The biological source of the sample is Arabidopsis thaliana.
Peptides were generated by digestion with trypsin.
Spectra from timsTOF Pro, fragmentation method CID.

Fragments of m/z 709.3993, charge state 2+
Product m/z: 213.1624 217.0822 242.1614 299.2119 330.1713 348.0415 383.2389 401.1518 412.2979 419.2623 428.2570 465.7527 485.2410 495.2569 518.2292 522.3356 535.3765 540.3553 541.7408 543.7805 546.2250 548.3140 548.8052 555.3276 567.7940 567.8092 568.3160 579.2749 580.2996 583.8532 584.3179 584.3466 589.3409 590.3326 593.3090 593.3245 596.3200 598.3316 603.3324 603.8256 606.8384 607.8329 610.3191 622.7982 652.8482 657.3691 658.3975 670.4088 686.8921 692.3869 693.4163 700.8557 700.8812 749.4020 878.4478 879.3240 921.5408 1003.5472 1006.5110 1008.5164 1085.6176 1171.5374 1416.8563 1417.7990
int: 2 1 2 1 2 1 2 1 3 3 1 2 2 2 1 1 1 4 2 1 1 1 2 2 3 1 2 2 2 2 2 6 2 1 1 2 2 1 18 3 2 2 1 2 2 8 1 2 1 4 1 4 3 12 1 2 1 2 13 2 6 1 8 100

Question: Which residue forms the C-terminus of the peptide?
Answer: R = arginine.

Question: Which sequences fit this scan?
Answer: LVAKQEGLAEGFR (99%)

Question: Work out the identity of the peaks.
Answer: b2 213.1624, b4 412.2979, b5-H2O 522.3356, b5 540.3553, b11++ 548.8052, y10++ 567.7940, y11++ 603.3324, y12++ 652.8482, y6 692.3869, precursor-NH3++ 700.8812, y7 749.4020, y8 878.4478, y9 1006.5110, precursor 1417.7990

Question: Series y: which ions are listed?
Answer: y6, y7, y8, y9, y10, y11 and y12.

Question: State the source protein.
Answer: Adenylylsulfatase HINT1 (HINT1, Q8GUN2), residues 104 to 116 (not unique: other genes encoding it, 1).